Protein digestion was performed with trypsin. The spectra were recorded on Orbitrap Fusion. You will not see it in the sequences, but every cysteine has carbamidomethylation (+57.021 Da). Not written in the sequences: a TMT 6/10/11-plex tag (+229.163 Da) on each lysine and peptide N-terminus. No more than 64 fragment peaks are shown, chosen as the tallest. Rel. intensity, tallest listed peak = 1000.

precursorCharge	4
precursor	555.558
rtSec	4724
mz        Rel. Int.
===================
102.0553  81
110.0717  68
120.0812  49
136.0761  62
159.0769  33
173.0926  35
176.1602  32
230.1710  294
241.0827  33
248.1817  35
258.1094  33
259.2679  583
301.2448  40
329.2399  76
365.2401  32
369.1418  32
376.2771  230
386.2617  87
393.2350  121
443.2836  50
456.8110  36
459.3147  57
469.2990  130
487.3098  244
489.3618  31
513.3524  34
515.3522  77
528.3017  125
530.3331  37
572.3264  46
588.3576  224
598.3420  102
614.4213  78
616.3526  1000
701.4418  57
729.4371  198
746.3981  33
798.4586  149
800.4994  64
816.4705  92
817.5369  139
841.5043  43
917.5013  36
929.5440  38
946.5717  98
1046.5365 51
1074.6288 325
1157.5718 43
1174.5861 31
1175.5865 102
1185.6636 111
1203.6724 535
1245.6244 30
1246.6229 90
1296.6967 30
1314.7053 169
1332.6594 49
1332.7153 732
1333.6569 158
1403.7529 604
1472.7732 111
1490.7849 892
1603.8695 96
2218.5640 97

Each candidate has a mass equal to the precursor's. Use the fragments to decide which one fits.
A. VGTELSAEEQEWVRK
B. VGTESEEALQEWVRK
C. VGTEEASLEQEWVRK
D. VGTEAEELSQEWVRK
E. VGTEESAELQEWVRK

A. Compare the matched b and y ions: 14 for A, 9 for B, 10 for C, 9 for D and 9 for E.

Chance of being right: 99%
Fragment ions: 616.3526 [b4]; 1490.7849 [y10]; 1332.7153 [y8]; 1403.7529 [y9]; 1203.6724 [y7]; 1074.6288 [y6]; 230.1710 [tag ion]; 487.3098 [b3]; 376.2771 [y1]; 588.3576 [a4]; 729.4371 [b5]; 1314.7053 [y8-H2O]; 798.4586 [b6-H2O]; 469.2990 [b3-H2O]; 1185.6636 [y7-H2O]; 1472.7732 [y10-H2O]; 598.3420 [b4-H2O]; 946.5717 [y5]; 1603.8695 [y11]; 816.4705 [b6]; 386.2617 [b2]; 102.0553 [immonium E]; 614.4213 [y3-NH3]; 515.3522 [y2-NH3]; 329.2399 [b1]; 800.4994 [y4-NH3]; 459.3147 [a3]; 701.4418 [a5]; 301.2448 [a1]; 929.5440 [y5-NH3]; 159.0769 [int GT]; 258.1094 [int EQ]